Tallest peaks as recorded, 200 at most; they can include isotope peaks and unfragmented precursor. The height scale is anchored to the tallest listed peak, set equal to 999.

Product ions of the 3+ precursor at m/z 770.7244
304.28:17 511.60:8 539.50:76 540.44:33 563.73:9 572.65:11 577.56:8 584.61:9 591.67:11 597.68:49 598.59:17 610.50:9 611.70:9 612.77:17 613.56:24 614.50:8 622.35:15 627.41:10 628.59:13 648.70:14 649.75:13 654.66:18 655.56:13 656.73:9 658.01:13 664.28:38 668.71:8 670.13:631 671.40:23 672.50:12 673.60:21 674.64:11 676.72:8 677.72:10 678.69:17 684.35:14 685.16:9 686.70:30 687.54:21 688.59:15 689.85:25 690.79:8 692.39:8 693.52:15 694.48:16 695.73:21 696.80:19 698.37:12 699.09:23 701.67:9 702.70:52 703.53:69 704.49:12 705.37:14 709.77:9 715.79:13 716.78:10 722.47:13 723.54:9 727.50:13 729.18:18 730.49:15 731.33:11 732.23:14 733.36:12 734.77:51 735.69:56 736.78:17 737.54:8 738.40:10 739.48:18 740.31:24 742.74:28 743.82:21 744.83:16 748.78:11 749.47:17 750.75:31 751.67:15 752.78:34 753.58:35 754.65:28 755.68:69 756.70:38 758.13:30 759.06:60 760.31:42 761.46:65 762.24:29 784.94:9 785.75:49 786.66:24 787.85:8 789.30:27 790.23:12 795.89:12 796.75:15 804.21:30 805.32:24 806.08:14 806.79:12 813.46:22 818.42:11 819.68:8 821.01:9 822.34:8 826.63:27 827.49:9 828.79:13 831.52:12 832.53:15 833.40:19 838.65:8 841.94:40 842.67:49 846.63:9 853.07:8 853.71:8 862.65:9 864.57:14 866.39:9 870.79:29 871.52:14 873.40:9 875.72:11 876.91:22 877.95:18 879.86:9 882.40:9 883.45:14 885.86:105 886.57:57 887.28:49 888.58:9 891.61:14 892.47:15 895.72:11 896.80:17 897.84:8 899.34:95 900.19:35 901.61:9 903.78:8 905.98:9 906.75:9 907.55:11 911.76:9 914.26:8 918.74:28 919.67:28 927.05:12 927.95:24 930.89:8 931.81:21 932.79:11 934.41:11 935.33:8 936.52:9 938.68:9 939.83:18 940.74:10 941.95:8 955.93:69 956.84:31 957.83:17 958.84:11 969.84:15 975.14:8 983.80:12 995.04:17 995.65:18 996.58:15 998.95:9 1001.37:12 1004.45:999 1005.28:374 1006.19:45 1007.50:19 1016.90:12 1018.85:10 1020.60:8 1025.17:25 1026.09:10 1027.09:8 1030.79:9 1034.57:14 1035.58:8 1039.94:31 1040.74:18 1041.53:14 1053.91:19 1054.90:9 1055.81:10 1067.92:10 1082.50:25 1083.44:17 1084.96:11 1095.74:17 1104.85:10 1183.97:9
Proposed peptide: FGVPLGYGGPHAAFLATSQEYK
Certainty: 0.99
Modified residues: none
Chemical formula: C109H156N26O30
Calculated monoisotopic mass: 2309.1481 Da
Precursor mass error: +1.4 ppm
Explained intensity: 30%
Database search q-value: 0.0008
Measured neutral mass: 2309.151 Da
Residues whose order the peaks leave open: F1-V3, P4-L5, G6-K22
Fragment annotation:
mz,ion
1004.45,y19(2+)
670.13,y19(3+)
899.34,y17(2+)

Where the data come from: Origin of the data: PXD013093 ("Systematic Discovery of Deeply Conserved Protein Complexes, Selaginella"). Biological source: Selaginella moellendorffii. Sample conditions: run type: fraction series; material: green tissue; extract: native protein extract, size exclusion chromatography; fraction: SEC fraction 04. Protease used: trypsin. What were the spectra measured on? Orbitrap Fusion Lumos. Fragment masses are of low resolution, good to about 0.5 m/z.